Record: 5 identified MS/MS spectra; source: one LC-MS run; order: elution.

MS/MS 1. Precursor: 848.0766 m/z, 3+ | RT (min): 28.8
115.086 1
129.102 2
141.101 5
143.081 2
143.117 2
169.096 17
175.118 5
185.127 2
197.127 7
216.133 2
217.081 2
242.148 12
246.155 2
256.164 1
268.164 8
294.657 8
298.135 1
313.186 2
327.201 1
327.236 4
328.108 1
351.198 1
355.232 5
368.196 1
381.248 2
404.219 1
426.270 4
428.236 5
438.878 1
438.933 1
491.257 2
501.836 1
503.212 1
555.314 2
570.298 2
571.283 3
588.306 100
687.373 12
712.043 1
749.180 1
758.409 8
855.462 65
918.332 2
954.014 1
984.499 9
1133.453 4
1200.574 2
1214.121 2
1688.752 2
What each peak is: a2 at 115.086, int. PA-CO at 141.101, b2 at 143.081, int. PA at 169.096, y1 at 175.118, int. LA at 185.127, int. VP at 197.127, int. SK at 216.133, int. Q(deam)S at 217.081, b3 at 242.148, y2 at 246.155, int. PAV at 268.164, y6^2 at 294.657, int. SKP at 313.186, a4 at 327.236, b4 at 355.232, y4 at 404.219, b5 at 426.270, y9^2 at 428.236, y5 at 491.257, b6 at 555.314, y6-H2O at 570.298, y6-NH3 at 571.283, y6 at 588.306, y7 at 687.373, y8 at 758.409, y9 at 855.462, y10 at 984.499, y12 at 1200.574
Shortlist:
  AAVLAQ(deam)SKPSDEGSSEEPAVPSGTAR | 90%
  AAVLAQSKPSDEGSSEEPAVPSGTAR via the M+1 peak | 5%
Matched intensity: 90%
Cleavages seen: 15 of 25
Source protein: Rho GTPase-activating protein 36 (ARHGAP36, Q6ZRI8)
Location: 484-509
Order not shown by the fragments: S7-S14, S15-E16, G23-T24

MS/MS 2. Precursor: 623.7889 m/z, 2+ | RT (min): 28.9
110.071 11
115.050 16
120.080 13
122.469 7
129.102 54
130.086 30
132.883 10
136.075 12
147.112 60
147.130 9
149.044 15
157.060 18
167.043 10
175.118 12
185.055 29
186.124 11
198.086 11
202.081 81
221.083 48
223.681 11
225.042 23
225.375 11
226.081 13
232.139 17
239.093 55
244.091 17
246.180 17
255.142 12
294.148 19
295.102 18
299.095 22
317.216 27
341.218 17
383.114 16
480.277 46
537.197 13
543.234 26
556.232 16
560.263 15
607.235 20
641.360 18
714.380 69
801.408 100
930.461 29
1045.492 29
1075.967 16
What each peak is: Imm-F at 120.080, y1-H2O at 129.102, y1-NH3 at 130.086, Imm-Y at 136.075, y1 at 147.112, b2-NH3 at 185.055, b2 at 202.081, int. NE-H2O at 226.081, int. NE at 244.091, y2 at 246.180, b3-NH3 at 299.095, y3 at 317.216, y4 at 480.277, y6 at 714.380, y7 at 801.408
Shortlist:
  SNNESSFYAVK via the M+1 peak | 90%
Matched intensity: 51%
Cleavages seen: 7 of 10
Source protein: Pre-mRNA-processing factor 39 (PRPF39, Q86UA1)
Location: 487-497
Order not shown by the fragments: S1-N2, N3-E4, S6-F7

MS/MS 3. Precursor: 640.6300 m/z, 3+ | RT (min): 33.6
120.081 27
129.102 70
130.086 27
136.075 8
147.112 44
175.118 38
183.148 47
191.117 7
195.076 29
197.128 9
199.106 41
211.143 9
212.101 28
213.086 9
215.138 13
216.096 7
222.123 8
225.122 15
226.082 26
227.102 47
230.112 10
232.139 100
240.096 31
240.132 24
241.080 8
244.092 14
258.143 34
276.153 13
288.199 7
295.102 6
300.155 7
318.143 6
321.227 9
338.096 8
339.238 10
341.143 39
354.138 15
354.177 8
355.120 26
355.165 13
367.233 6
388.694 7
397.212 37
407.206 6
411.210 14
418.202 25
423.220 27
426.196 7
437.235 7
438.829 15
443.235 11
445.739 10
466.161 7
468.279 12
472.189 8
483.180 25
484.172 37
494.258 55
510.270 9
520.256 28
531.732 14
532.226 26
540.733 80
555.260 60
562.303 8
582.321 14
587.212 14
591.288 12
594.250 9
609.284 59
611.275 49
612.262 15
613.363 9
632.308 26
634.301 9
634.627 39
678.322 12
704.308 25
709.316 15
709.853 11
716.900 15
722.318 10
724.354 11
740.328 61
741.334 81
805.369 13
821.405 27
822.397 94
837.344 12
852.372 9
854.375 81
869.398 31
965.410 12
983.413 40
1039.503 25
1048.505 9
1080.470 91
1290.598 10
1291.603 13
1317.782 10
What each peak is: Imm-F at 120.081, y1-H2O at 129.102, y1-NH3 at 130.086, y1 at 147.112, int. PL-CO at 183.148, int. PE-CO at 199.106, int. PL at 211.143, int. EN-CO at 216.096, int. EN-H2O at 226.082, int. PE at 227.102, a2 at 230.112, b2-H2O at 240.096, b2-NH3 at 241.080, int. EN at 244.092, y2-H2O at 258.143, y2 at 276.153, int. KPL at 339.238, int. PEN at 341.143, b3-H2O at 354.138, b3-NH3 at 355.120, b6-NH3^2 at 355.165, b7-H2O^2 at 411.210, y3 at 423.220, int. PLPE at 437.235, int. EKPL at 468.279, b4-H2O at 483.180, b4-NH3 at 484.172, y4 at 494.258, y9-H2O^2 at 531.732, y9-NH3^2 at 532.226, y9^2 at 540.733, int. PENMD at 587.212, y5 at 609.284, b5-H2O at 611.275, b5-NH3 at 612.262, prec-H2O^3 at 634.301, prec-NH3^3 at 634.627, b12-H2O^2 at 704.308, b6-NH3 at 709.316, y12^2 at 709.853, y6-H2O at 722.318, y6 at 740.328, y6+i at 741.334, b7-H2O at 821.405, b7-NH3 at 822.397, y7-NH3 at 837.344, y7 at 854.375, y8-H2O at 965.410, y8 at 983.413, b9-NH3 at 1048.505, y9 at 1080.470, y11 at 1290.598, y11+i at 1291.603
Shortlist:
  QENEKPLPENMDAFEK via the M+1 peak | 90%
Matched intensity: 68%
Cleavages seen: 11 of 15
Source protein: Prolyl endopeptidase-like (PREPL, Q4J6C6)
Location: 80-95
Order not shown by the fragments: Q1-E4, P6-L7

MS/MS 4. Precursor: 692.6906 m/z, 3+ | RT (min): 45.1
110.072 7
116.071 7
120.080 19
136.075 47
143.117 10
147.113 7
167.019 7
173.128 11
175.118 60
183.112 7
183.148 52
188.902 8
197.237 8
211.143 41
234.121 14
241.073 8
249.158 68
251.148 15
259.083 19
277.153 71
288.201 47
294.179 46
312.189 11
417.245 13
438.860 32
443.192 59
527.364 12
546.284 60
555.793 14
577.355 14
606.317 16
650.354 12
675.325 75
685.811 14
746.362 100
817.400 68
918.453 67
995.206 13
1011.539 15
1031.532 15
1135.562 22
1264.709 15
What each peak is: Imm-Y at 136.075, y1 at 175.118, int. PL-CO at 183.148, int. PL at 211.143, a2 at 249.158, b2 at 277.153, y2 at 288.201, int. PLT-H2O at 294.179, int. PLT at 312.189, y3 at 417.245, y4 at 546.284, y10-H2O^2 at 555.793, y5 at 675.325, y6 at 746.362, y7 at 817.400, y8 at 918.453, y9 at 1031.532
Shortlist:
  YLLSQSSPAPLTAAEEELR via the M+1 peak | 90%
Matched intensity: 70%
Cleavages seen: 10 of 18
Source protein: Twinfilin-1 (TWF1, Q12792)
Location: 137-155
Order not shown by the fragments: Y1-L2, L3-P10

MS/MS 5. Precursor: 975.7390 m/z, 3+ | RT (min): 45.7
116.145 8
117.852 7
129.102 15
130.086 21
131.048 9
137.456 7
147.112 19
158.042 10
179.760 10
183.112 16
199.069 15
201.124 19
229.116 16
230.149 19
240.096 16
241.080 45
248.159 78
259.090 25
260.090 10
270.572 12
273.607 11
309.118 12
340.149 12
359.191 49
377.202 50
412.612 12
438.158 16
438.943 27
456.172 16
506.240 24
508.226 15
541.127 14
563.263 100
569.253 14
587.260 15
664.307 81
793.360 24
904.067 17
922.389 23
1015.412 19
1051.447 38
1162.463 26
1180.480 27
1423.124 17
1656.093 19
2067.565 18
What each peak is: y1-H2O at 129.102, y1-NH3 at 130.086, y1 at 147.112, int. LD-CO at 201.124, int. LD at 229.116, y2-H2O at 230.149, b2-H2O at 240.096, b2-NH3 at 241.080, y2 at 248.159, int. EE at 259.090, y3-H2O at 359.191, y3 at 377.202, b4-H2O at 456.172, y4 at 506.240, y5 at 563.263, b5-H2O at 569.253, b5 at 587.260, y6 at 664.307, y7 at 793.360, y8 at 922.389, y9 at 1051.447, y10-H2O at 1162.463, y10 at 1180.480
Shortlist:
  EQSELDQDLDDVEEVEEEETGEETK via the M+1 peak | 90%
Matched intensity: 71%
Cleavages seen: 11 of 24
Source protein: Nucleosome assembly protein 1-like 1 (NAP1L1, P55209)
Location: 8-32
Order not shown by the fragments: E1-L5, D6-V15

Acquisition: Organism of origin: Homo sapiens. Digestion protease: trypsin. Peptides were fragmented with HCD.